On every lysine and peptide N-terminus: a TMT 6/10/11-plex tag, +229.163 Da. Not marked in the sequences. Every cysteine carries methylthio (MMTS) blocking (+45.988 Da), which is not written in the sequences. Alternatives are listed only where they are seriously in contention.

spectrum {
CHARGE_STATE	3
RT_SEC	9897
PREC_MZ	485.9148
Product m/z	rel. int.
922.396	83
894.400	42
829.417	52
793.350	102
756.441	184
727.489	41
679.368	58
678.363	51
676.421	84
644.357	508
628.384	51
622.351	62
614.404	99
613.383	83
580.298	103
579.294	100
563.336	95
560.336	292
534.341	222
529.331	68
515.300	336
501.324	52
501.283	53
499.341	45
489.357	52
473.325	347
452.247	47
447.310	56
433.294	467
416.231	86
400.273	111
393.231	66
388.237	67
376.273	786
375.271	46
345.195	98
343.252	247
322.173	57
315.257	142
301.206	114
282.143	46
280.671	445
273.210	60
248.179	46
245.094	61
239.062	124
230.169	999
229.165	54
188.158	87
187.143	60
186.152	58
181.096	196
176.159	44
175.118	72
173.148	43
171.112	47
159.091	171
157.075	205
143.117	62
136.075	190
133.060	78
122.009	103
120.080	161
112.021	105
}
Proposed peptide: LWDCETGK - 99%
Modifications: only the fixed ones; Chemical formula: C58[13C]8H104N12[15N]2O18S2; Error: -5.3 ppm; Matched intensity: 42%; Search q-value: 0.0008; Order not fixed by the main ion series: none
What each peak is: imm(W) (159.091), intact tag (230.169), a1 (315.257), b1 (343.252), y1 (376.273), y2 (433.294), b2 (529.331), y3 (534.341), b3 (644.357), b4 (793.350), a5 (894.400), b5 (922.396)

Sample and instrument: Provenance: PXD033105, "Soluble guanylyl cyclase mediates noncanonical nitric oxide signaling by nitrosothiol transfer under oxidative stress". The study's record names Mus musculus and Rattus norvegicus. Proteins digested with trypsin, TMT 10-plex labelled, pooled, high-pH RP fractionated; biotinylated (formerly S-nitrosated) peptides enriched by avidin affinity; nano-LC C18 on Orbitrap, data-dependent CID MS/MS. Protein cleavage by trypsin. Instrument for these spectra: Q Exactive HF.